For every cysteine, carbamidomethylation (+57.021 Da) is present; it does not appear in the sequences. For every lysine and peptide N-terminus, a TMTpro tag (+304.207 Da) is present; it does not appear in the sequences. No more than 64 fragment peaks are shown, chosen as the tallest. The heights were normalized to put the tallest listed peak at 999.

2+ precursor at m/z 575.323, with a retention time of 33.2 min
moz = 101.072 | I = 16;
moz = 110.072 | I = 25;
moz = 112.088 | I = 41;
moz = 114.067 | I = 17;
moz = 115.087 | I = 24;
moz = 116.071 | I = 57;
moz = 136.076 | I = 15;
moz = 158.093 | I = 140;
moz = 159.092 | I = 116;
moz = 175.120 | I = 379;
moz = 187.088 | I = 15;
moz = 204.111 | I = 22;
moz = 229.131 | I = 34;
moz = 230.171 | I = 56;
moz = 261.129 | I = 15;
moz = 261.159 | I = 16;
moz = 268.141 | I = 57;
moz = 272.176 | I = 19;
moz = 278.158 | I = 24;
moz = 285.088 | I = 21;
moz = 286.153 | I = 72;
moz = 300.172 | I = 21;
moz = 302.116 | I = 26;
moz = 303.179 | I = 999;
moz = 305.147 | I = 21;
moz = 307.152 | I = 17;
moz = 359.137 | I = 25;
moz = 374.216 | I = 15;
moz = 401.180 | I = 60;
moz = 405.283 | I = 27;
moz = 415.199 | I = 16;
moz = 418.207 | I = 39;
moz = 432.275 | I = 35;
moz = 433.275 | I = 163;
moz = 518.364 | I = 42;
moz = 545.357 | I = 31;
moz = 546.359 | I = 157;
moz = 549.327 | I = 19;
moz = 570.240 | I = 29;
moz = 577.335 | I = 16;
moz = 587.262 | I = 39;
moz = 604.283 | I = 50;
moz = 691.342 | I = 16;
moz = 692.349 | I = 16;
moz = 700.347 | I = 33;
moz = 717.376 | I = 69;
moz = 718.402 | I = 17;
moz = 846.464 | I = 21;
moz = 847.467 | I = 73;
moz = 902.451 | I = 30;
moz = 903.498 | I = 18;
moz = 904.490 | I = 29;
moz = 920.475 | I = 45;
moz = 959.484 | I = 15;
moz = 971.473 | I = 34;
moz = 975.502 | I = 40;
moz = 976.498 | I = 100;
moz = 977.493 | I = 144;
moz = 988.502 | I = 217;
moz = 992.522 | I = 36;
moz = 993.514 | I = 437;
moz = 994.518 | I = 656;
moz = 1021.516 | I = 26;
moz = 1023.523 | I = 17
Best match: QLWDGAR, probability 0.99
Explained intensity: 52% | Bonds covered: 6 of 6 | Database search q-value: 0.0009 | Measured neutral mass: 1148.631 Da | Order taken from the database: none
Peak labels:
y1: 175.12
y3: 303.18
y4: 418.21
y5: 604.28
y6: 717.38
b1: 433.28
b2: 546.36
b4: 847.47
b5: 904.49
y1-17: 158.09
y2-17: 229.13
y3-17: 286.15
y4-17: 401.18
y5-17: 587.26
y6-17: 700.35
a1: 405.28
a2: 518.36
LW-28 internal: 272.18
LW internal: 300.17
WD internal: 302.12
WDG internal: 359.14
LWD internal: 415.20
imm(Q): 101.07
imm(R-17): 112.09
imm(W): 159.09

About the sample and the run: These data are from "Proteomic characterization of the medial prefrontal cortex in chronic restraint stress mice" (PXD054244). The sample comes from Mus musculus. Sample conditions: material: medial prefrontal cortex. The protease here was trypsin. The instrument in this experiment was Orbitrap Fusion Lumos.